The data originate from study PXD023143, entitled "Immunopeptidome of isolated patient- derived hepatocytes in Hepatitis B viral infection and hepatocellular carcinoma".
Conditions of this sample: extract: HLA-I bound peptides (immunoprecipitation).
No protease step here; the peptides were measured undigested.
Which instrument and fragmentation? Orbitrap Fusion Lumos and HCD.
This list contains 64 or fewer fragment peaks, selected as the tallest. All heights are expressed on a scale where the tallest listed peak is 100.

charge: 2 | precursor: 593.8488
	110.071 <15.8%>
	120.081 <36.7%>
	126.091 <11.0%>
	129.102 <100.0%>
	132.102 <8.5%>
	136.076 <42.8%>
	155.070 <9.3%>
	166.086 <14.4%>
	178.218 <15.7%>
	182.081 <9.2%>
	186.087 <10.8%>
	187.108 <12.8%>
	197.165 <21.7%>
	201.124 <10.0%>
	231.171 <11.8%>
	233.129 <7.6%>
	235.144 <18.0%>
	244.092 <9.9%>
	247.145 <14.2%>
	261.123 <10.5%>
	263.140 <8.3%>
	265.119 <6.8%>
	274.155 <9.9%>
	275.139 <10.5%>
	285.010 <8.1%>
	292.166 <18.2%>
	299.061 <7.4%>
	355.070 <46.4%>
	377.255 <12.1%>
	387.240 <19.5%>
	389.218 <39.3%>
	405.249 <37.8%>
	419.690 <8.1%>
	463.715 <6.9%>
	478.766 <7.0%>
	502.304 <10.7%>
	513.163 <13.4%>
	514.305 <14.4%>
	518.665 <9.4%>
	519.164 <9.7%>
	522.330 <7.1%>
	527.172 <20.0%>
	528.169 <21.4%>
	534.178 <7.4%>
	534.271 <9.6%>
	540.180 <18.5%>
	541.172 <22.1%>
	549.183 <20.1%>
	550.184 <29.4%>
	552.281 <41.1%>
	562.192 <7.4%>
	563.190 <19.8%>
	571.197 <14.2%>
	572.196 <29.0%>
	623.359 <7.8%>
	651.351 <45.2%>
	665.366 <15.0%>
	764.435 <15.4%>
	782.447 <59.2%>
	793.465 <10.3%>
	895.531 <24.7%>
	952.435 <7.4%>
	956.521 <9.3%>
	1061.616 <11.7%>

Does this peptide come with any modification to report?
The answer is no.

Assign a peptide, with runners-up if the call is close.
KYIPYKYVI (secure)

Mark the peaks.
[(132.10, "y1"), (136.08, "imm Y"), (231.17, "y2"), (274.16, "b2-H2O"), (275.14, "b2-NH3"), (292.17, "b2"), (377.26, "a3"), (387.24, "b3-H2O"), (389.22, "int(PYK)"), (405.25, "b3"), (478.77, "b7(2+)"), (502.30, "b4"), (522.33, "y4"), (552.28, "int(PYKY)"), (651.35, "int(PYKYV)"), (665.37, "b5"), (782.45, "y6"), (793.47, "b6"), (895.53, "y7"), (956.52, "b7")]

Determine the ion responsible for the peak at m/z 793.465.
For m/z 793.465, the assignment is b6: the first 6 residues (KYIPYK), charge 1+.

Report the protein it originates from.
E3 ubiquitin-protein ligase RNF213 (RNF213, Q63HN8), residues 446 to 454.

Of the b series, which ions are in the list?
b2, b3, b4, b5, b6 and b7.